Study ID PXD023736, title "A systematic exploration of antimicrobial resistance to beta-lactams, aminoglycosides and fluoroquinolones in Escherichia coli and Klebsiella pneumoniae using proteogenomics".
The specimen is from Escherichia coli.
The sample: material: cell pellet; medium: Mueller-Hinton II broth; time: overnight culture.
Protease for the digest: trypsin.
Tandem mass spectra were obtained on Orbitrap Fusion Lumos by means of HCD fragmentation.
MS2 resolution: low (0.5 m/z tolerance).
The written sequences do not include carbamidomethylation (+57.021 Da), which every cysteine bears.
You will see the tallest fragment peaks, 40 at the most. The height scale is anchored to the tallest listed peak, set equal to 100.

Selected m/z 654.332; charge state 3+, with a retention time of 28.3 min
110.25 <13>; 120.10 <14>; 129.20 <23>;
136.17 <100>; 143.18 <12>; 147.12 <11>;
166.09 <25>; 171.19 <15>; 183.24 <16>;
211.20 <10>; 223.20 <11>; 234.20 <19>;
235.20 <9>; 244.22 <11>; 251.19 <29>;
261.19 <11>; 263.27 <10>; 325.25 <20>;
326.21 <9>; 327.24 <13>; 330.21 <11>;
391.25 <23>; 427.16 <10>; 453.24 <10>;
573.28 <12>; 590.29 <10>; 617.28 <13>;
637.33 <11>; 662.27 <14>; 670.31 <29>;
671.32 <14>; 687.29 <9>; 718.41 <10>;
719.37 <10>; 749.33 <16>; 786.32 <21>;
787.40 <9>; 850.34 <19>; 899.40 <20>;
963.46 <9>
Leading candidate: ADEKGADVLVLTSGQTDNK
Probability: 99%
Elemental formula: C81H137N23O33 | Intensity explained: 27% | Bond coverage: 10 of 18 | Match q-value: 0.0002 | From protein: Uncharacterized protein YahO (yahO, P75694) | Protein positions: 62-80 | Species: Escherichia coli | Measured neutral mass: 1959.974 Da | Residues the ladder does not order: A1-G5, A6-D7, G14-D17
Matched peaks:
* 147.12 = y1
* 251.19 = b5(2+)
* 261.19 = y2
* 427.16 = b4-NH3
* 662.27 = y6
* 687.29 = b7
* 749.33 = y7
* 786.32 = b8
* 787.40 = b8+i
* 850.34 = y8
* 899.40 = b9
* 963.46 = y9